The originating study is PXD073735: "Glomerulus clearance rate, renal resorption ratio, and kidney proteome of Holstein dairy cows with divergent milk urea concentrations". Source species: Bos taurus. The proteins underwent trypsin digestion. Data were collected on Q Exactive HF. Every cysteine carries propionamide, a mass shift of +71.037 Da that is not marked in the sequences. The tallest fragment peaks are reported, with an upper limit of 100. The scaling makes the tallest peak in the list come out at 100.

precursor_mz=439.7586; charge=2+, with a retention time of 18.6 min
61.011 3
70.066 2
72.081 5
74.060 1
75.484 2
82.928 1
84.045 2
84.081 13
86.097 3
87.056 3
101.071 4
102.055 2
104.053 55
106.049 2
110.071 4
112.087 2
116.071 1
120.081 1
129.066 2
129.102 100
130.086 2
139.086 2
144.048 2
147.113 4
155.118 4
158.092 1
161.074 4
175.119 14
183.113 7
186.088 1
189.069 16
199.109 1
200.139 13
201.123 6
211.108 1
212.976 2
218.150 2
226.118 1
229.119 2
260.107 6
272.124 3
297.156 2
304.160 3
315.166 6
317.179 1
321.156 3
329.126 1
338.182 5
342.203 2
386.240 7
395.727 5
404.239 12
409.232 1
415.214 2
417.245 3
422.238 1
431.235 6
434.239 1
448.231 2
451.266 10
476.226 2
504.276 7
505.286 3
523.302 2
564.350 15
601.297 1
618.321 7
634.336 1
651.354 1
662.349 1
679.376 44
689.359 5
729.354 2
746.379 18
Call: AKDILYR (about even, 50%); or AKDLLYR (about even, 50%)
Precursor neutral mass: 877.503 Da
Explained peaks, assuming the first: 84.08 is imm. K-NH3, 86.10 is imm. L/I, 112.09 is imm. R-NH3, 158.09 is y1-NH3, 175.12 is y1, 183.11 is b2-NH3, 200.14 is b2, 297.16 is b3-H2O, 315.17 is b3, 321.16 is y2-NH3, 338.18 is y2, 342.20 is internal-DIL, 395.73 is y6-NH3++, 404.24 is y6++, 434.24 is y3-NH3, 451.27 is y3, 564.35 is y4, 662.35 is y5-NH3, 679.38 is y5